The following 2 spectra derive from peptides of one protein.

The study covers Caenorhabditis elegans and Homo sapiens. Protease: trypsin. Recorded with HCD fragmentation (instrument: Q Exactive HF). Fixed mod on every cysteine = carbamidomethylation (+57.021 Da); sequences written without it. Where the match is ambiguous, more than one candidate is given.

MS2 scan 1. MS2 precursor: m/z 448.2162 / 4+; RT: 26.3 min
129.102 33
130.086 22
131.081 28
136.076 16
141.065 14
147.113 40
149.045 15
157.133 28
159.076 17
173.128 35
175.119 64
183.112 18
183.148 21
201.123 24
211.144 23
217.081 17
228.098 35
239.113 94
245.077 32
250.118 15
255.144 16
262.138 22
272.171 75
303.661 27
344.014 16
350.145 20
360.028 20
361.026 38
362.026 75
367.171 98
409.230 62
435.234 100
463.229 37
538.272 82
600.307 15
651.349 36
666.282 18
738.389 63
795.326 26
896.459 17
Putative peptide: THQPSDEVGTSIEHPR, 99%
Interpreted peaks: 131.081 (internal GT-CO) | 141.065 (internal GT-H2O) | 159.076 (internal GT) | 173.128 (internal SI-CO) | 175.119 (y1+) | 183.112 (internal SI-H2O) | 201.123 (internal SI) | 217.081 (internal DE-CO) | 239.113 (b2+) | 245.077 (internal DE) | 255.144 (y2-NH3+) | 272.171 (y2+) | 350.145 (b3-NH3+) | 367.171 (b3+) | 409.230 (y3+) | 538.272 (y4+) | 666.282 (b6+) | 738.389 (y6+) | 795.326 (b7+) | 896.459 (y8+)

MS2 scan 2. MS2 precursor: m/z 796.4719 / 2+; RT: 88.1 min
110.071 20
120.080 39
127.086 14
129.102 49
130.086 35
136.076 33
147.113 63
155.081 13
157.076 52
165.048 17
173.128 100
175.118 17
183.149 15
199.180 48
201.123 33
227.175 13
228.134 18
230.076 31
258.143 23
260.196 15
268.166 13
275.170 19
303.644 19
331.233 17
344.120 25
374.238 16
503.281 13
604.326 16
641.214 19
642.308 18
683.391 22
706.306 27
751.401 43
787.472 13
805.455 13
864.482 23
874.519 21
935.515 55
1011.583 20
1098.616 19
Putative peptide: LIGPLSHSILTEAIK, 99%
Interpreted peaks: 110.071 (imm(H)) | 129.102 (y1-H2O+) | 130.086 (y1-NH3+) | 147.113 (y1+) | 199.180 (a2+) | 227.175 (b2+) | 260.196 (y2+) | 268.166 (internal IGP) | 331.233 (y3+) | 683.391 (y13++) | 787.472 (parent-H2O++) | 805.455 (b8+) | 874.519 (y8+) | 1011.583 (y9+) | 1098.616 (y10+)
Further peaks fit a co-eluting peptide: SINDNIAIFTEVQK (2+, m/z 796.42): 201.123 (b2+) | 275.170 (y2+) | 374.238 (y3+) | 503.281 (y4+) | 604.326 (y5+) | 751.401 (y6+) | 864.482 (y7+) | 935.515 (y8+)

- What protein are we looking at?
  Ribonucleases P/MRP protein subunit POP1 (POP1, Q99575, Homo sapiens).

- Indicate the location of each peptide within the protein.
  LIGPLSHSILTEAIK (434-448), THQPSDEVGTSIEHPR (752-767).

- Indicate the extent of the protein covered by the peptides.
  31/1024 residues (3%).